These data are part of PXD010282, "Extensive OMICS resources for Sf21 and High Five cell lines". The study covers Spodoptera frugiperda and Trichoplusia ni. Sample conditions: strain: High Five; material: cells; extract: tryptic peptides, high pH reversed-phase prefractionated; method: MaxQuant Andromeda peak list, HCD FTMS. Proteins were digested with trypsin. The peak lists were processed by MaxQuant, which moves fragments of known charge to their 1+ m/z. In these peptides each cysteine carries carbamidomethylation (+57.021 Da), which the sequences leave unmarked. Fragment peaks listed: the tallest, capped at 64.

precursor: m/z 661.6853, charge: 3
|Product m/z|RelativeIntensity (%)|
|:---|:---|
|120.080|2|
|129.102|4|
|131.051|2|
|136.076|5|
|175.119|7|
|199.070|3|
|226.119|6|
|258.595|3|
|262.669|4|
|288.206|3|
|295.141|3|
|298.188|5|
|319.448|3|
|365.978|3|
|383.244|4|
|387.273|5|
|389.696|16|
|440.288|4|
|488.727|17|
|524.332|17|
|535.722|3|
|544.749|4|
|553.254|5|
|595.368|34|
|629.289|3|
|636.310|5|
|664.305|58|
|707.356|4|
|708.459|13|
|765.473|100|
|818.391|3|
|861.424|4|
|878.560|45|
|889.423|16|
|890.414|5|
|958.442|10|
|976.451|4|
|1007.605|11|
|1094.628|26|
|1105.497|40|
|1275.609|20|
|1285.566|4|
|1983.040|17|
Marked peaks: 175.119 = y1, 288.206 = y2, 387.273 = y3, 524.332 = y4, 262.669 = y4 2+, 595.368 = y5, 298.188 = y5 2+, 708.459 = y6, 765.473 = y7, 383.244 = y7 2+, 878.560 = y8, 1007.605 = y9, 1094.628 = y10, 664.305 = b6, 889.423 = b8, 976.451 = b9, 488.727 = b9 2+, 1105.497 = b10, 553.254 = b10 2+, 1275.609 = b12, 958.442 = b9-H2O, 629.289 = b12-H2O 2+, 636.310 = a6, 861.424 = a8, 1983.040 = parent, 226.119 = int(PQ), 136.076 = immonium Y
Rank 1: AGSRYEPQSELGIAHVIR (very strong)
Modifications: none; Formula: C86H139N27O27; Bond coverage: 11 of 17; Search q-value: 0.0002; Order not fixed by the main ion series: A1-E6, P7-Q8